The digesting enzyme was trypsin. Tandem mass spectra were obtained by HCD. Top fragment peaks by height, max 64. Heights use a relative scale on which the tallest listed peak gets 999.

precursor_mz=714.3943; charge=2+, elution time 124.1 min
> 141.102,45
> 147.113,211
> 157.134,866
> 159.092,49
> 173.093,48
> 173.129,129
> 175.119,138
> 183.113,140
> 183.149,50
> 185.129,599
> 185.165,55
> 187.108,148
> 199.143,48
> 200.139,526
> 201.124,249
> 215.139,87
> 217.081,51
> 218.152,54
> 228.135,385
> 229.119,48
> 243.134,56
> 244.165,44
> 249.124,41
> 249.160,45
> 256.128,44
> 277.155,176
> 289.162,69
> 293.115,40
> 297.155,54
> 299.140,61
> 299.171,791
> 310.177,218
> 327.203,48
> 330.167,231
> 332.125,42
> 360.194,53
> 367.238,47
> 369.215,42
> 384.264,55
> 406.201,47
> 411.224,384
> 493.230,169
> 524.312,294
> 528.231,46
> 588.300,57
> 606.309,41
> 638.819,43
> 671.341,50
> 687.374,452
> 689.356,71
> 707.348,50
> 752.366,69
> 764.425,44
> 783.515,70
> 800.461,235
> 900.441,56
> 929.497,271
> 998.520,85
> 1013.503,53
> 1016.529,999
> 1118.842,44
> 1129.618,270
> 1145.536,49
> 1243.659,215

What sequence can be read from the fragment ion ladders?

The uncharged mass of the precursor at m/z 714.3943 (2+) is 1426.774 Da.

y series read C-terminus first; origin at water plus a proton (19.018):
y1 147.113: +128.095 = K
y2 310.177: +163.064 = Y
y3 411.224: +101.047 = T
y4 524.312: +113.088 = L/I
y5 687.374: +163.062 = Y
y6 800.461: +113.087 = L/I
y7 929.497: +129.036 = E
y8 1016.529: +87.032 = S
y9 1129.618: +113.089 = L/I
y10 1243.659: +114.041 = N
Last y ion to whole peptide (MH+): 184.12 = a mass that would fit A + L/I

The b series is read from the N-terminus and starts from a proton (1.007):
b2 185.129: +184.122 = a mass that would fit A + L/I
b3 299.171: +114.042 = N

Partial sequence: [gap 184.122]NLSELYLTYK. Leu and Ile weigh the same, so both are written L.

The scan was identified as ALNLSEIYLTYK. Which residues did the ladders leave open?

The gap of 184.122 is AL, calculated 184.121.
Its calculated mass is 1426.771 Da, and the precursor gives 1426.774.

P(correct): 0.99
Peak identities:
ion	m/z
y1	147.113
a2	157.134
int LS-CO	173.129
int LS-H2O	183.113
b2	185.129
int LN-CO	200.139
int LS	201.124
int LT	215.139
int SE	217.081
int LN	228.135
int EI	243.134
int IY-CO	249.160
int IY	277.155
b3	299.171
y2	310.177
int LSE	330.167
int EIY	406.201
y3	411.224
int SEIY	493.230
y4	524.312
y5	687.374
y6	800.461
y7	929.497
y8-H2O	998.520
y8	1016.529
y9	1129.618
y10	1243.659